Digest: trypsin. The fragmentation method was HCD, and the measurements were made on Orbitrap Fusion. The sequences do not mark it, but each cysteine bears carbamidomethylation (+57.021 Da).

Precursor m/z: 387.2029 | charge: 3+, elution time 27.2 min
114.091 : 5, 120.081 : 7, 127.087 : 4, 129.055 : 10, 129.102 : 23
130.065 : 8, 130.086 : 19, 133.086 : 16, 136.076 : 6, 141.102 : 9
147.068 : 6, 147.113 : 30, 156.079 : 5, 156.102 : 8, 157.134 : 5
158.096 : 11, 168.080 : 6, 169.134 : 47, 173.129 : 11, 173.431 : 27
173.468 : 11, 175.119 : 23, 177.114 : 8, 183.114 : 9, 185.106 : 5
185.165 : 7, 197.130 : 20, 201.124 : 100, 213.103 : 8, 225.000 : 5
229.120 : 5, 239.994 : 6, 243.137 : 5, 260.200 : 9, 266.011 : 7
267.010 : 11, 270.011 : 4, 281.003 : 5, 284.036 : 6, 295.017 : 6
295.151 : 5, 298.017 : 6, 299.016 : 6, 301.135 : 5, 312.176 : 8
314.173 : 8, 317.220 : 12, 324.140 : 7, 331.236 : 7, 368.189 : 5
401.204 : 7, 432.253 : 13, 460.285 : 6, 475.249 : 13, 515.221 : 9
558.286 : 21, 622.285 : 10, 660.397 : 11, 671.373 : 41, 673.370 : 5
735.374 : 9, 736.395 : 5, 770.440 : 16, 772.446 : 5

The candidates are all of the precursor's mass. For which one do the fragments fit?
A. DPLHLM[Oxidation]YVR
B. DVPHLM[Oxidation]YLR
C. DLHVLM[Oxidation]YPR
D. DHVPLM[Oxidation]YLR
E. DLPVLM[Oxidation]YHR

Answer: E (DLPVLM[Oxidation]YHR). Matching b and y ions: 1 for A, 1 for B, 2 for C, 1 for D and 7 for E.

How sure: secure, 98%
Assigned peaks:
immonium Y	136.076
y1-17	158.096
y1	175.119
a2	201.124
b2	229.120
y2-17	295.151
y2	312.176
y5^2	368.189
y3	475.249
y4-64	558.286
y4	622.285
y5-64	671.373
y5	735.374
y6-64	770.440